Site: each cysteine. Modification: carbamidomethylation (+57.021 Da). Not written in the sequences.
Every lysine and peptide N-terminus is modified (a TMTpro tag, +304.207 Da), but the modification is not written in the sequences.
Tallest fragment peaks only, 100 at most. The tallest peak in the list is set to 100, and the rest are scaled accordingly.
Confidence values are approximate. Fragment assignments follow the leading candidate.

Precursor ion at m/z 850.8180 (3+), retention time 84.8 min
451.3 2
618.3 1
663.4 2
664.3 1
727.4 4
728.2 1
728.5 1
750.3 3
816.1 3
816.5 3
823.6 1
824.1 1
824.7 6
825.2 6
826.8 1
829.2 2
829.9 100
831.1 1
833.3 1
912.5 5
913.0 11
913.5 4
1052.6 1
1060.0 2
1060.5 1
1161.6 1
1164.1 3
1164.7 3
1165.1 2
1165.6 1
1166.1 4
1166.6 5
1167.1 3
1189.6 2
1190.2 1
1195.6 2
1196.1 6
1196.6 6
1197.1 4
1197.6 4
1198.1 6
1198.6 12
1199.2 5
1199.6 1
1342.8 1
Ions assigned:
727.4,y3
913.0,b13++
Ranked matches: {"QGQVINWIVRPIDM[Oxidation]EK": "90%"}
Modified residues: oxidation on M14; Chemical formula: C102[13C]14H190N26[15N]4O31S; Theoretical neutral mass: 2549.4285 Da; Precursor error: +1.4 ppm; Backbone bonds with an ion: 1 of 15; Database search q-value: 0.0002; Source protein: Uncharacterized protein (KY5_6403c, A0A291QI82); Location: 66-81; Precursor neutral mass: 2549.432 Da

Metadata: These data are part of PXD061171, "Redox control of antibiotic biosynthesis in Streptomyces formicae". Sample source (organism): Streptomyces formicae. Experimental condition: material: whole-cell biomass; medium: SFM agar; time: 5 days growth. Enzymatic digestion was performed using trypsin. Mass spectrometer Orbitrap Eclipse, fragmentation CID. The fragment scans are low resolution (about ±0.5 m/z).